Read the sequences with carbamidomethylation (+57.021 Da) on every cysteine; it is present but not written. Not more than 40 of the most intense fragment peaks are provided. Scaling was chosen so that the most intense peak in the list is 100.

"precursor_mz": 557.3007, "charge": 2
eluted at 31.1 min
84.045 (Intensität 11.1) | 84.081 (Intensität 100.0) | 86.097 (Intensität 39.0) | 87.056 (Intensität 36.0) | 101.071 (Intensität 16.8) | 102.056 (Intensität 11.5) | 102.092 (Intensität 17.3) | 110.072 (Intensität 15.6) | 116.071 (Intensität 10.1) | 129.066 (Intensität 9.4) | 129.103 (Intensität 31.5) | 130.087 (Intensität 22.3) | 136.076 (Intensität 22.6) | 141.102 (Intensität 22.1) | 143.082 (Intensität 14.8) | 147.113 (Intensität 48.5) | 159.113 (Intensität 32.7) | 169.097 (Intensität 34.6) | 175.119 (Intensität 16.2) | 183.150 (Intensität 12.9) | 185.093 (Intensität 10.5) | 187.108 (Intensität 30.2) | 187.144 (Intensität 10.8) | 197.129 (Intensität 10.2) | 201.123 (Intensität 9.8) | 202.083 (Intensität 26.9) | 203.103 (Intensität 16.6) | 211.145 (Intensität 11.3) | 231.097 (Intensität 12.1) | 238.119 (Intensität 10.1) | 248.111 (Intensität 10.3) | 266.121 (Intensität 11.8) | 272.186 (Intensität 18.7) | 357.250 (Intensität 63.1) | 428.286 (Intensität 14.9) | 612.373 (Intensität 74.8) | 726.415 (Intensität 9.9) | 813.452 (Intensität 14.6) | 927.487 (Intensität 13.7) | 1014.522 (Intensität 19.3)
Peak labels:
ion	m/z
y1+ +K	147.113
y3+ +PI	357.250
y4+ +A	428.286
y6+ +PS	612.373
y7+ +N	726.415
y8+ +S	813.452
y9+ +N	927.487
y10+ +S	1014.522
b2+ +VS	187.108
y1-H2O+	129.103
y1-NH3+	130.087
b2-H2O+	169.097
a2+	159.113
internal PI-CO	183.150
internal PS	185.093
internal SN	202.083
internal PI	211.145
immonium K-NH3	84.081
immonium L/I	86.097
immonium N	87.056
Suggested sequence: VSNSNPSAPIK
ID confidence: 0.99
Modifications: none | Molecular formula: C47H80N14O17 | Monoisotopic mass: 1112.5826 Da | Share of listed intensity explained: 70% | Bonds covered: 8 of 10 | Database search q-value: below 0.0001 | Protein: Uncharacterized protein (oxy-5, A7DT45) | Position in protein: 47-57 | Species: Caenorhabditis elegans

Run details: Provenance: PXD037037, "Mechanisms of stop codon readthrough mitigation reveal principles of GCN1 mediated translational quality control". The study's record names Caenorhabditis elegans and Homo sapiens. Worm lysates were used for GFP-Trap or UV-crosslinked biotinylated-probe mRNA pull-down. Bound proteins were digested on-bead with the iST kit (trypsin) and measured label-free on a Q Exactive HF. enzyme=trypsin. The instrument in this experiment was Q Exactive HF; ions were fragmented by HCD.